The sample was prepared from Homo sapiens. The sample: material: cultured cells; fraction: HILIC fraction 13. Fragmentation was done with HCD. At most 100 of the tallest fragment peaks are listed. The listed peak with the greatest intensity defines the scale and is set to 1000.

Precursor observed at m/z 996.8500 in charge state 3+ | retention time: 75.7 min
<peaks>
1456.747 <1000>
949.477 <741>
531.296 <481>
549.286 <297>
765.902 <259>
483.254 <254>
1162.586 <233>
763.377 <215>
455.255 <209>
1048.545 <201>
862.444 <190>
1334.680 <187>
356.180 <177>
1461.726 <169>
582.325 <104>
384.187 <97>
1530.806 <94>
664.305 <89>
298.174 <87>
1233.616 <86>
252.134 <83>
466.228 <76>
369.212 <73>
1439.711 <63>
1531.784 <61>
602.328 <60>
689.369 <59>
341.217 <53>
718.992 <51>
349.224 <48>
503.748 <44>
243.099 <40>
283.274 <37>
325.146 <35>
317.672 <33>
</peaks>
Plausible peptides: {"[Carbamyl]-PELNGKLTGMAFRVPTANVSVVDLTC[Carbamidomethyl]R": 0.90}
PTMs: carbamylation on the N-terminus and carbamidomethylation on C26 | Molecular formula: C128H214N38O40S2 | Monoisotopic mass: 2987.5321 Da | Precursor mass error: -1.3 ppm | Share of listed intensity explained: 52% | Backbone bonds with an ion: 10 of 26 | Residues whose order the peaks leave open: P1-R13, V14-P15, L24-R27
Peak identities: 549.286 (y4+), 664.305 (y5+), 763.377 (y6+), 862.444 (y7+), 949.477 (y8+), 1048.545 (y9+), 1162.586 (y10+), 1233.616 (y11+), 1334.680 (y12+), 1530.806 (y14+), 765.902 (y14++), 298.174 (int VPT), 369.212 (int VPTA), 384.187 (int PTAN), 483.254 (int PTANV)